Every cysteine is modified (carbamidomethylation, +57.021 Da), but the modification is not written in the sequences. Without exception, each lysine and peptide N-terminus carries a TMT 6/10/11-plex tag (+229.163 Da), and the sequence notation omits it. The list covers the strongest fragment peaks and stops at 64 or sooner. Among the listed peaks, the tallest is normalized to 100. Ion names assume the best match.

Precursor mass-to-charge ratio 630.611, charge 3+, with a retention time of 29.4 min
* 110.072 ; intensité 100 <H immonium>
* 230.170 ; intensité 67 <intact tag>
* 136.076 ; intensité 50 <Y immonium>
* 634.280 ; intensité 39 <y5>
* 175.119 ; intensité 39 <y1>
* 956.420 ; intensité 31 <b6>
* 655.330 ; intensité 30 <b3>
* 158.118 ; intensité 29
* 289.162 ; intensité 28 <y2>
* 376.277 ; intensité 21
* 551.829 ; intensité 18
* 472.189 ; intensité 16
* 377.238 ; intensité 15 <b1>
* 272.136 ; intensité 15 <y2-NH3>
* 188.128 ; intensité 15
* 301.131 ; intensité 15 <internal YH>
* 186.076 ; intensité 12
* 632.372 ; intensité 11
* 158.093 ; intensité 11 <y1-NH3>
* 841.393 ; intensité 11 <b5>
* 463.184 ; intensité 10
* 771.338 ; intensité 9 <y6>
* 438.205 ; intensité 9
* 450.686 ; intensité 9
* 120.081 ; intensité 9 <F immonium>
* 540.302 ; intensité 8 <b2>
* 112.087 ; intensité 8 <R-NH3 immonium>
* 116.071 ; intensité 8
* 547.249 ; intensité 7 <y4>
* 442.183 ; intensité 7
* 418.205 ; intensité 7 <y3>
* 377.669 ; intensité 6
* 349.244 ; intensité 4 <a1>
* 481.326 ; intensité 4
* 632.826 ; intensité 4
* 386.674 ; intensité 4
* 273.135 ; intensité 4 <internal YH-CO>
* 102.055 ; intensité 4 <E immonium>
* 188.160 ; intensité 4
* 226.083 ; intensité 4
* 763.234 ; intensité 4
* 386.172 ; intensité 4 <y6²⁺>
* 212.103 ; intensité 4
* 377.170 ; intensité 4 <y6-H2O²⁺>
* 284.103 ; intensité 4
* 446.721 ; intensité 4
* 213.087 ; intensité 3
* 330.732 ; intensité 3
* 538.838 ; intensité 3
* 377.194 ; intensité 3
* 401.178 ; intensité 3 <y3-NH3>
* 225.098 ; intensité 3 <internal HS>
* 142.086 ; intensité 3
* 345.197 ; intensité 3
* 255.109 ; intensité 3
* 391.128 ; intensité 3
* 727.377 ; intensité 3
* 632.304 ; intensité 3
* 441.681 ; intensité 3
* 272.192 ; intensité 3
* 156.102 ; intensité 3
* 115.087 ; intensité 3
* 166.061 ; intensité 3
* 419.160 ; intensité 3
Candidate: FYDADDYHSEENR
P(correct): 99%
Other possibilities: none in contention
PTMs: only the fixed ones | Chemical formula: C79[13C]4H113N20[15N]O30 | Calculated mass: 1888.8067 Da | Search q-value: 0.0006 | Measured neutral mass: 1888.811 Da

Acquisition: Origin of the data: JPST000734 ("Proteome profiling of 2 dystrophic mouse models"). Species sampled: Mus musculus. Sample details: strain: C57BL/6 background; material: tibialis anterior muscle; health: mixed: healthy and Duchenne muscular dystrophy models; time: 80 weeks of age; multiplexed genotypes: wild type, mdx, mdx52 (3 mice each); fraction: IEF fraction 18. The proteins underwent trypsin digestion. The peptide ions were fragmented by HCD; the mass spectrometer was Q Exactive.